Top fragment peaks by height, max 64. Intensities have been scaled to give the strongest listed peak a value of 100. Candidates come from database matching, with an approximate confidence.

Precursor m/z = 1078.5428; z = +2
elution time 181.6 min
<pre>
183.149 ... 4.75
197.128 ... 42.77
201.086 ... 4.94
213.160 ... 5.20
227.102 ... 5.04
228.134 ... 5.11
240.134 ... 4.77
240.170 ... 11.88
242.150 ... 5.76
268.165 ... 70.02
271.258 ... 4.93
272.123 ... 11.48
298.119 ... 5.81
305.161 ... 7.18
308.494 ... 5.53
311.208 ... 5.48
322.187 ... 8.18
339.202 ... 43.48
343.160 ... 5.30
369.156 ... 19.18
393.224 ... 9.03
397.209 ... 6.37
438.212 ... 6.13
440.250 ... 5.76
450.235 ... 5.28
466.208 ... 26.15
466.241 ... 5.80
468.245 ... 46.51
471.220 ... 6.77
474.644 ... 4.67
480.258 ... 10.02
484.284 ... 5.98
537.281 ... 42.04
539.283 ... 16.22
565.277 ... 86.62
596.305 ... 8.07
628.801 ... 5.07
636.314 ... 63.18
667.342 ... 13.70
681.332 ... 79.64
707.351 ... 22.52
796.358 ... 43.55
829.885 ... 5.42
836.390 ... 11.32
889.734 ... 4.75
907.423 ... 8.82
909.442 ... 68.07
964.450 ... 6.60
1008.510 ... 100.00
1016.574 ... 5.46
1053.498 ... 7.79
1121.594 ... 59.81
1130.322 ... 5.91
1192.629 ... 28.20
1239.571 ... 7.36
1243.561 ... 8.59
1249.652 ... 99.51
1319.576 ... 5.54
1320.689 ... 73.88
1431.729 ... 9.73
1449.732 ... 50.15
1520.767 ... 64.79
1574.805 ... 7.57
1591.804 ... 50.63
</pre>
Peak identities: 322.187 (y2), 393.224 (y3), 480.258 (y4), 681.332 (y6), 796.358 (y7), 909.442 (y8), 1008.510 (y9), 1121.594 (y10), 1192.629 (y11), 1249.652 (y12), 1320.689 (y13), 1449.732 (y14), 1520.767 (y15), 1591.804 (y16), 298.119 (b2), 369.156 (b3), 466.208 (b4), 565.277 (b5), 636.314 (b6), 707.351 (b7), 836.390 (b8), 907.423 (b9), 964.450 (b10), 305.161 (y2-17), 1431.729 (y14-18), 438.212 (a4), 537.281 (a5), 197.128 (internal PV), 201.086 (internal AE), 213.160 (internal IV), 242.150 (internal VAA), 268.165 (internal APV), 272.123 (internal AAE), 339.202 (internal APVA), 343.160 (internal IDN), 468.245 (internal PVAAE), 539.283 (internal PVAAEA)
Peptide candidates:
1) (-18.01)-EWAPVAAEAGAIVIDNSSAFR [more likely than not, 75%]
2) none of these [less likely, 25%]
Measured neutral mass: 2155.071 Da

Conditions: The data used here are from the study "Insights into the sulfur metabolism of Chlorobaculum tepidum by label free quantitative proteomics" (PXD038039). The material is from Chlorobaculum tepidum TLS. The proteins were cleaved with trypsin. The technique used to fragment the peptides was HCD.